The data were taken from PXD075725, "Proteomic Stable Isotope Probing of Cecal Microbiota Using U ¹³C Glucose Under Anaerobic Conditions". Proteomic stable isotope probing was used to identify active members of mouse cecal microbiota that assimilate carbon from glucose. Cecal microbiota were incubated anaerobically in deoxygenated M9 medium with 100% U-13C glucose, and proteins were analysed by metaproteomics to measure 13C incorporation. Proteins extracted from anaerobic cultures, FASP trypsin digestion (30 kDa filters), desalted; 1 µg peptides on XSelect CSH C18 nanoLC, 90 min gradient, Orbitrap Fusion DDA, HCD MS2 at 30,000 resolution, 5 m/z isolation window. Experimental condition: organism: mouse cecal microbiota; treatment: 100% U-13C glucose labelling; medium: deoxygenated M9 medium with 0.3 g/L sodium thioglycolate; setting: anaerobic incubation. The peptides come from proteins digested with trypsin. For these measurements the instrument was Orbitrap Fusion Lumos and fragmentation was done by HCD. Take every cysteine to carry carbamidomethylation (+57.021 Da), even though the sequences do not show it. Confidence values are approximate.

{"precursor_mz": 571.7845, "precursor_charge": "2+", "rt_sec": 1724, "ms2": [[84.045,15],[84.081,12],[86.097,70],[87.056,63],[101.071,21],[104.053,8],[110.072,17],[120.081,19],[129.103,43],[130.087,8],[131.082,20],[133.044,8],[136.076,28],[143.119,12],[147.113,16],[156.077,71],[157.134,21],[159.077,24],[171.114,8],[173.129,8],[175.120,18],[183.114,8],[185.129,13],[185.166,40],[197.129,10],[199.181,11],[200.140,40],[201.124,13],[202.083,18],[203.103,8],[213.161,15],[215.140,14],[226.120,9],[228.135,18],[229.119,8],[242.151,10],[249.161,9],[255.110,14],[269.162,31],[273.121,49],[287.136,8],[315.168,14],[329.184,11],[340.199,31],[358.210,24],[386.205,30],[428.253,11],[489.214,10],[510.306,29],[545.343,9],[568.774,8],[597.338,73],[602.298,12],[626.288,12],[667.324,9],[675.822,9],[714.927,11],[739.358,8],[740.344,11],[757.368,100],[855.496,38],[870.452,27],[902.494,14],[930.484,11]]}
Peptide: ASNLCSGLALH
Match confidence: 99%
Modified residues: only the fixed ones | Calculated monoisotopic mass: 1141.5550 Da | Error: -0.5 ppm | Matched intensity: 62% | Measured neutral mass: 1141.554 Da
Peaks accounted for: 156.077 is y1, 269.162 is y2, 340.199 is y3, 510.306 is y5, 597.338 is y6, 757.368 is y7, 870.452 is y8, 159.077 is b2, 273.121 is b3, 386.205 is b4, 739.358 is y7-H2O, 255.110 is b3-H2O, 131.082 is a2, 358.210 is a4, 143.119 is int. GL-CO, 157.134 is int. LA-CO, 171.114 is int. GL, 185.129 is int. LA, 200.140 is int. NL-CO, 202.083 is int. SN, 228.135 is int. NL, 242.151 is int. GLA, 315.168 is int. SNL, 329.184 is int. SGLA, 86.097 is imm(L/I), 87.056 is imm(N), 110.072 is imm(H), 133.044 is imm(C(cam))